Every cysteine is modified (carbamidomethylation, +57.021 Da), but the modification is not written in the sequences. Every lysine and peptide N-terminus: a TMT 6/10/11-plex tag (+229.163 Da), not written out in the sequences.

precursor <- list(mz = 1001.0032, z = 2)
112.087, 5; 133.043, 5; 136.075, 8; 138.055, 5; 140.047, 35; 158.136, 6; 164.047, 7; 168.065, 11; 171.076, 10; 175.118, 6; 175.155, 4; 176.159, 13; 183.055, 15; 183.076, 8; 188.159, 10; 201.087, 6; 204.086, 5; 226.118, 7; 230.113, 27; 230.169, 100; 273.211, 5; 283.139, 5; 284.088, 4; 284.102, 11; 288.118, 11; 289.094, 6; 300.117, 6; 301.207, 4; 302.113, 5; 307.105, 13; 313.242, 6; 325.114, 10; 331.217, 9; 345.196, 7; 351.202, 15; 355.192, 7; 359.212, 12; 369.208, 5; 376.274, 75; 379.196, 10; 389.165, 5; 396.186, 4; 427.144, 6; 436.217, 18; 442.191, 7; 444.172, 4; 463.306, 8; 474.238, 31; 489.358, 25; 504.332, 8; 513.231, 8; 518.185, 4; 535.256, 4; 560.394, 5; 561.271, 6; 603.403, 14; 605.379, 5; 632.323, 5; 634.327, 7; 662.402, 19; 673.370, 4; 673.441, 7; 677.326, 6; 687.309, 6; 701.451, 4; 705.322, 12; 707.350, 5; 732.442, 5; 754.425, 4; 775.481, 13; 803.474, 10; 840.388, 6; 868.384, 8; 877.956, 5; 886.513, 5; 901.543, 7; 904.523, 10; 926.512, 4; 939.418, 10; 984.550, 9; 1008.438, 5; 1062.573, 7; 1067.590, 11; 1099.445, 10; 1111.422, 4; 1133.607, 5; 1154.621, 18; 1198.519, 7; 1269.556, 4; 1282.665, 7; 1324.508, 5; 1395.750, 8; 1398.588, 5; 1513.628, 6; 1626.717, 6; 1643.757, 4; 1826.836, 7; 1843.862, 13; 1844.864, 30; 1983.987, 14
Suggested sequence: EDSGSYACVAENIK - 0.99
Molecular formula: C79[13C]8H139N19[15N]2O30S
Theoretical neutral mass: 1999.9927 Da
Bond coverage: 12 of 13
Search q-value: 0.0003
Protein: Perl (perl, A0A0F6QLW1)
Protein positions: 337-350
Organism: Nematostella vectensis
Ions assigned:
tag ion 230.17
y1 376.27
b2 474.24
y2 489.36
y3 603.40
b1 359.21
b5 705.32
b7 939.42
b8 1099.45
y5 803.47
a1 331.22
Imm-Y 136.08
b6 868.38
b9 1198.52
y7 1062.57
a5 677.33
b3 561.27
a6 840.39
b5-18 687.31
Imm-C(cam) 133.04
b11 1398.59
y4 732.44
y8 1133.61
b10 1269.56

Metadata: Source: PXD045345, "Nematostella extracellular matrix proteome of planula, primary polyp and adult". The sample analysed here came from Nematostella vectensis. Sample conditions: material: decellularized mesoglea (extracellular matrix). The peptides come from proteins digested with trypsin. Data acquired on Q Exactive.